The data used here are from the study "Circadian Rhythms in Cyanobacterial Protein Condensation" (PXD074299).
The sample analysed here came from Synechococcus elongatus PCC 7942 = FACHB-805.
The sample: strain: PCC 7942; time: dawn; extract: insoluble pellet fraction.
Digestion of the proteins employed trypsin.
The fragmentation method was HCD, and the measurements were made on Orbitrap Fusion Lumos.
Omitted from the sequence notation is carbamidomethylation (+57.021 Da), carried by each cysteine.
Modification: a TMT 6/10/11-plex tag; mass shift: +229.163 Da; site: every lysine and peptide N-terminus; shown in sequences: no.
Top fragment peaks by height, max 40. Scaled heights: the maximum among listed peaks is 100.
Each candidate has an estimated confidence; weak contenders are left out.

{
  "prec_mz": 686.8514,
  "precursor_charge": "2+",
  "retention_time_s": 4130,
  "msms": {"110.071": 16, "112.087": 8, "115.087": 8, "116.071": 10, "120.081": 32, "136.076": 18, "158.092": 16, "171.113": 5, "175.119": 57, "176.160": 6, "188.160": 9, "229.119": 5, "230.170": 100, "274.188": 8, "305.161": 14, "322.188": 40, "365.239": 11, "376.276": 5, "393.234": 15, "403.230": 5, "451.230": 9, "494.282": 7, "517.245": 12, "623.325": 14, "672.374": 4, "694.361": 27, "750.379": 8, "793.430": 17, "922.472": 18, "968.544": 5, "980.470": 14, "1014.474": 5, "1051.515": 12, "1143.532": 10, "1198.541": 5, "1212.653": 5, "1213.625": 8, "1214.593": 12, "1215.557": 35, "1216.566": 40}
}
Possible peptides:
* YTEAVEQ[Deamidated]FR	very strong, 99%
Mods: deamidation on Q7; Calculated mass: 1371.6873 Da; Intensity explained: 68%; Backbone bonds with an ion: 8 of 8; Taxon: Synechococcus elongatus; Order taken from the database: none
Explained peaks:
immonium R-NH3: 112.09
immonium F: 120.08
immonium Y: 136.08
y1-NH3: 158.09
int. AV: 171.11
y1: 175.12
int. VE: 229.12
intact tag: 230.17
y2-NH3: 305.16
y2: 322.19
a1: 365.24
b1: 393.23
y3: 451.23
b2: 494.28
b3: 623.33
b4: 694.36
y6: 750.38
b5: 793.43
b6: 922.47
y8: 980.47
b7: 1051.52